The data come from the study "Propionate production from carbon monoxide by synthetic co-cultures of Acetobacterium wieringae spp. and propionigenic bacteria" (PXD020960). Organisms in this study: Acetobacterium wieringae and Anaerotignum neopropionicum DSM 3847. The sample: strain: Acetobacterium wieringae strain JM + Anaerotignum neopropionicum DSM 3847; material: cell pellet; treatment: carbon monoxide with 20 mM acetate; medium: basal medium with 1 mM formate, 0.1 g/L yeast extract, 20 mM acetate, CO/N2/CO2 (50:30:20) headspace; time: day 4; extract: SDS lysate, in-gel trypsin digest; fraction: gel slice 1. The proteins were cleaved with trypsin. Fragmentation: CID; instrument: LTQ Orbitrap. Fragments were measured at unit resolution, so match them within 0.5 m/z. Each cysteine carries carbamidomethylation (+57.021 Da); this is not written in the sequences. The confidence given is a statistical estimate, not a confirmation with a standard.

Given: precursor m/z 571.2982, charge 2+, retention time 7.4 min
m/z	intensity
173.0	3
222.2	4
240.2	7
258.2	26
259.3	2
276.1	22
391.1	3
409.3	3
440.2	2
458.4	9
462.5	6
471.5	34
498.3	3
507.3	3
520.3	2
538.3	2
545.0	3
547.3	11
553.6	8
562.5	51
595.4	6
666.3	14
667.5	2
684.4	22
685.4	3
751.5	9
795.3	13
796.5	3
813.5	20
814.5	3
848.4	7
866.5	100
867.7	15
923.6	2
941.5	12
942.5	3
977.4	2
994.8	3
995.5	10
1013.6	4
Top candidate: SIKEHGVDEK, secure, 99%
Mods: none | Monoisotopic mass: 1140.5775 Da | Cleavages seen: 7 of 9 | Source protein: Aldehyde-alcohol dehydrogenase (adhE, A0A136WFY6) | Position in protein: 829-838 | Stretches of unproven order: S1-I2, G6-V7
Identified fragments:
ion	m/z
b8	866.5
precursor-18^2	562.5
y8^2	471.5
y2-18	258.2
y6	684.4
y2	276.1
y7	813.5
b8 isotope	867.7
y6-18	666.3
y7-18	795.3
y8	941.5
y5	547.3
b9	995.5
b4	458.4
b7	751.5
b8-18	848.4
b5	595.4
y3	391.1
y8 isotope	942.5
y7 isotope	814.5
y6 isotope	685.4
y6-18 isotope	667.5
b4-18	440.2
y8-18	923.6